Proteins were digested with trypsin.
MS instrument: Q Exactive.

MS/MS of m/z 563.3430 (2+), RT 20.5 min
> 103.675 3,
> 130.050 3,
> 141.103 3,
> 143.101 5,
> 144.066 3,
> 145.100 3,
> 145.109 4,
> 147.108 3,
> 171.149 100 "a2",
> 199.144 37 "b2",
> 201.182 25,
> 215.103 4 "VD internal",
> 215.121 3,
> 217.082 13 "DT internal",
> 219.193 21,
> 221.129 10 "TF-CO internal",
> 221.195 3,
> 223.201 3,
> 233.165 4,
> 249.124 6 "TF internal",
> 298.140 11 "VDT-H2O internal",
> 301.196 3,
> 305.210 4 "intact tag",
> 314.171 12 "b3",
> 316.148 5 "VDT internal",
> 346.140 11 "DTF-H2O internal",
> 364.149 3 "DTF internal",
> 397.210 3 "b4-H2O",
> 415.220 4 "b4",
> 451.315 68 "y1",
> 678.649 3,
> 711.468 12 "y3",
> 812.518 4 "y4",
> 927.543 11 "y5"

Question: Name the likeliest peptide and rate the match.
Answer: VVDTFLK(+304.21) - fairly confident

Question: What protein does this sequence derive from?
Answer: Serpina1 protein (B2MUP2), residues 175 to 181; number of other genes with the same peptide: 1.

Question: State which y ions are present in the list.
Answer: y1, y3, y4 and y5.

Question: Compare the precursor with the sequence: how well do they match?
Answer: Referenced to the computed m/z of 563.3447, the error is -3.0 ppm.